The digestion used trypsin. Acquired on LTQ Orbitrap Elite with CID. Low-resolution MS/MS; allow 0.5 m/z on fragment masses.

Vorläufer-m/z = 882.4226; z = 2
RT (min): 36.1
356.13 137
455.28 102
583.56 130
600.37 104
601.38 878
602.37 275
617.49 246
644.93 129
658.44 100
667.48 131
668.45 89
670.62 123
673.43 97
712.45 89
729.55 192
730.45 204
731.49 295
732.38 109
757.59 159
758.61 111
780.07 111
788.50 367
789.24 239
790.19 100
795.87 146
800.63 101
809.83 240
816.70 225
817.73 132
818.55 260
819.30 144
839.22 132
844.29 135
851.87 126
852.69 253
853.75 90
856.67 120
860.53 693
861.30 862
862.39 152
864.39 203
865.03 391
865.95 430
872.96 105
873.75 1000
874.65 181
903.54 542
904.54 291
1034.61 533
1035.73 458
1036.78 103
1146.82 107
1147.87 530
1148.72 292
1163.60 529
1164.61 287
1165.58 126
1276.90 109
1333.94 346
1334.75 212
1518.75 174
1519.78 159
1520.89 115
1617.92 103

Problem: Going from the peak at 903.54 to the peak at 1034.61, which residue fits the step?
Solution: The residue matching the gap of 131.07 is methionine (M), residue mass 131.04.

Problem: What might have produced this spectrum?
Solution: SDDLGLEMRGTLDDAR
Chance of being right: 90%
Could also be: none in contention

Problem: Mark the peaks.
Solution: precursor-H2O++ (873.75); b6 (601.38); b8 (861.30); y8 (903.54); y9 (1034.61); y10 (1163.60); y12 (1333.94); y8 13C (904.54); y10 13C (1164.61); b6 13C (602.37); y12 13C (1334.75); b7 or y7-NH3 (730.45); b14 (1518.75); b14 13C (1519.78); b8 13C (862.39); y15++ (839.22); y12++ (667.48); b12++ (644.93); y6-NH3 (673.43); b7-H2O (712.45)

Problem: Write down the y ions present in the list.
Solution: y8, y9, y10, y12 and y15.

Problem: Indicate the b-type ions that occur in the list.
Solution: b6, b8, b12 and b14.